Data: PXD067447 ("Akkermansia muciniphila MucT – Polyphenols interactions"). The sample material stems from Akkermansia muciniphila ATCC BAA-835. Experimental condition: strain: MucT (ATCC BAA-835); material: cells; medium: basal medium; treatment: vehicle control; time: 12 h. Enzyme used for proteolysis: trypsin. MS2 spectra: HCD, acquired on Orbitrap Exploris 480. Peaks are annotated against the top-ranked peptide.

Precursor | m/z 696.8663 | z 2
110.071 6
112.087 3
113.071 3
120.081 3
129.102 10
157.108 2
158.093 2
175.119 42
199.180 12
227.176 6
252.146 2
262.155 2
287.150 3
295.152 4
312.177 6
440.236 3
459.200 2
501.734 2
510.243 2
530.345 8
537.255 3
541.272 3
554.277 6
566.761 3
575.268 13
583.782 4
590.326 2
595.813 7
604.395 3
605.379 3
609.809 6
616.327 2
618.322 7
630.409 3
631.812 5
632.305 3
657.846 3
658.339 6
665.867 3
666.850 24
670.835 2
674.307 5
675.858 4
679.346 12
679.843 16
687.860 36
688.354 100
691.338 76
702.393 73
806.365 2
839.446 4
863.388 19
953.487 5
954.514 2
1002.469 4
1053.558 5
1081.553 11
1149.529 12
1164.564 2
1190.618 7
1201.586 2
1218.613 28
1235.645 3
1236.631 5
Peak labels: y1 +R at 175.12; y2 +H at 312.18; y3 +Q at 440.24; y4 +N at 554.28; y5 +H at 691.34; y6 +D at 806.37; y7 +G at 863.39; y8 2+ +R at 510.24; y9 2+ +F at 583.78; b2 +LI at 227.18; b4 +FR at 530.35; b6 +GD at 702.39; b7 +H at 839.45; b8 +N at 953.49; b9 +Q at 1081.55; b10 +H at 1218.61; b10 2+ at 609.81; y1-H2O at 157.11; y1-NH3 at 158.09; y2-NH3 at 295.15; y4-NH3 at 537.26; y5-NH3 at 674.31; y8-NH3 at 1002.47; y8-NH3 2+ at 501.73; y9-NH3 at 1149.53; y9-NH3 2+ at 575.27; y10-NH3 2+ at 631.81; b10-NH3 at 1201.59; a2 at 199.18; a9 at 1053.56; a10 at 1190.62; precursor-H2O 2+ at 687.86; precursor-NH3 2+ at 688.35; immonium H at 110.07; immonium R-NH3 at 112.09; immonium F at 120.08
What it could be:
1. LIFRGDHNQHR (prob. 0.99)
PTMs: none | Calculated mass: 1391.7171 Da | Residues whose order the peaks leave open: none